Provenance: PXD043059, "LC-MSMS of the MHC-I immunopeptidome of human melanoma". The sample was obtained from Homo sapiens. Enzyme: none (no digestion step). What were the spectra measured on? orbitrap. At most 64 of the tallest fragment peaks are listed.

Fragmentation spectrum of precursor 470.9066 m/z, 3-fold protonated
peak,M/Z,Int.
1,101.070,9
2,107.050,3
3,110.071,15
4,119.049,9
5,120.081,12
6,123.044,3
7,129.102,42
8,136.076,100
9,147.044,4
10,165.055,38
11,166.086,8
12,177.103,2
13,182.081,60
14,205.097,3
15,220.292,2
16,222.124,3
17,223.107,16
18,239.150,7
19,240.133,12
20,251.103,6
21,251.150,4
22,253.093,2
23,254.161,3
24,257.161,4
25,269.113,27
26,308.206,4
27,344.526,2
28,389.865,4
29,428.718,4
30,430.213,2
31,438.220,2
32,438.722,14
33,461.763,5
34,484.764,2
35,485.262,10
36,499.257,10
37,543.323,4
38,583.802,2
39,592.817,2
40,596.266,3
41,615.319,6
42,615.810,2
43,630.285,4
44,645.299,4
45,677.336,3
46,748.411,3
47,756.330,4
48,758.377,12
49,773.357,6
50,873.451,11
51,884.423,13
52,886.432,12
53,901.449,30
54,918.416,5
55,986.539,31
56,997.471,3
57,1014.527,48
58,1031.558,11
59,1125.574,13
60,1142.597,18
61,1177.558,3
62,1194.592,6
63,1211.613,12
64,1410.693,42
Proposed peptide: KQKYTDHLQSY (99%)
Modifications: none; Chemical formula: C63H95N17O20; Precursor error: +2.9 ppm; Species: Homo sapiens
Fragment matches:
mz,ion
101.070,Q immonium
110.071,H immonium
120.081,b2-H2O++
136.076,Y immonium
182.081,y1
239.150,b2-H2O
240.133,b2-NH3
251.103,y2-H2O
251.150,int. HL
253.093,int. DH
257.161,b2
269.113,y2
499.257,b8-NH3++
615.319,b10++
630.285,y5-NH3
873.451,a7
884.423,b7-NH3
901.449,b7
986.539,a8
1014.527,b8
1125.574,b9-NH3
1142.597,b9
1211.613,b10-H2O
1410.693,p